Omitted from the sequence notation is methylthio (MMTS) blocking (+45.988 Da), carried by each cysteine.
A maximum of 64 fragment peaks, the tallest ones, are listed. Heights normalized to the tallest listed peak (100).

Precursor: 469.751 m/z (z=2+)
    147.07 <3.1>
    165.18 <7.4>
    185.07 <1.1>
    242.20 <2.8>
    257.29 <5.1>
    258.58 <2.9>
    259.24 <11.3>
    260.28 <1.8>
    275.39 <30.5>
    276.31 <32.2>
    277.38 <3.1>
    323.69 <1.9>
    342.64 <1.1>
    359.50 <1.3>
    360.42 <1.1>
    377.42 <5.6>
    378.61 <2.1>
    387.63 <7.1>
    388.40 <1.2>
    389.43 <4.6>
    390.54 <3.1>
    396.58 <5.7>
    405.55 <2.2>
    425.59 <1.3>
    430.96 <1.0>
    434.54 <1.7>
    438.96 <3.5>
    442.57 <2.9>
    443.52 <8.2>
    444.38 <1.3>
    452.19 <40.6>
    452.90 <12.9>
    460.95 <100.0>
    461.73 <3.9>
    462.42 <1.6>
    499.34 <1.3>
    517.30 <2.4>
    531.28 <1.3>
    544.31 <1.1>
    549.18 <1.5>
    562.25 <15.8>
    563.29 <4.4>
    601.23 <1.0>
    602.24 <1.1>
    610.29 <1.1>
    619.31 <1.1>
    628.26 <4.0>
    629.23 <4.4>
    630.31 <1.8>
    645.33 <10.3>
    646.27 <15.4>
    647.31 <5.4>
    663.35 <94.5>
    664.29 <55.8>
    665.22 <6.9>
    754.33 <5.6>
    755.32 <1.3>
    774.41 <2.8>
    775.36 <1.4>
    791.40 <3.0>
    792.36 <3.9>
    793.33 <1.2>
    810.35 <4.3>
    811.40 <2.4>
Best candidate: FQTTADKK [almost certain, 99%]
PTMs: none; Bond coverage: 5 of 7; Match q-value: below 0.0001; Species: Bemisia tabaci; Stretches of unproven order: T4-D6
Matched peaks: 460.95 precursor-H2O^2+; 663.35 y6; 276.31 b2; 275.39 y2; 562.25 y5; 646.27 b6-H2O or y6-NH3; 259.24 b2-NH3; 645.33 y6-H2O; 257.29 y2-H2O; 563.29 y5 13C; 792.36 b7; 147.07 y1; 791.40 y7; 793.33 b7 13C

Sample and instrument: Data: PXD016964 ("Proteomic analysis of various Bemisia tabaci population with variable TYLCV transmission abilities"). The biological source of the sample is Bemisia tabaci. Recorded for this sample: material: whole adult insects; medium: cotton seedlings. Protease for the digest: trypsin. Mass spectrometer used: LTQ Orbitrap Velos. Fragment tolerance: 0.5 m/z.